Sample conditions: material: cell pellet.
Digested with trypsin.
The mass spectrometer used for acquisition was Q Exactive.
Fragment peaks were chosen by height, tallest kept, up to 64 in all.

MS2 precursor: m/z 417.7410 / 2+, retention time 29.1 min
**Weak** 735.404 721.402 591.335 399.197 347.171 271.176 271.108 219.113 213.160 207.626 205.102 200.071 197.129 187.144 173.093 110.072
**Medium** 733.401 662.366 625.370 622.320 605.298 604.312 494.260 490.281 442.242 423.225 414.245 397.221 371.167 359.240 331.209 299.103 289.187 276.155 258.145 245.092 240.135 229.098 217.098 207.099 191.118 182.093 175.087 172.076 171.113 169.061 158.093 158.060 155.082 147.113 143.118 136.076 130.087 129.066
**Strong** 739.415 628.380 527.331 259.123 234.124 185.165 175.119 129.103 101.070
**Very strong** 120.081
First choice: VIQAFEK
Est. probability: 99%
Competing matches: none
Modifications: none | Calculated monoisotopic mass: 833.4647 Da | Error: +3.3 ppm | Bond coverage: 6 of 6 | Neutral mass: 833.467 Da
Peak identities: 147.11 -> y1, 276.16 -> y2, 423.23 -> y3, 494.26 -> y4, 622.32 -> y5, 735.40 -> y6, 213.16 -> b2, 129.10 -> y1-H2O, 130.09 -> y1-NH3, 258.15 -> y2-H2O, 604.31 -> y5-H2O, 605.30 -> y5-NH3, 185.17 -> a2, 347.17 -> int(QAF), 101.07 -> imm. Q, 120.08 -> imm. F
Likely interfering peptide: VATAMALR (2+), giving 171.11 -> b2, 175.12 -> y1, 359.24 -> y3, 490.28 -> y4, 662.37 -> y6, 733.40 -> y7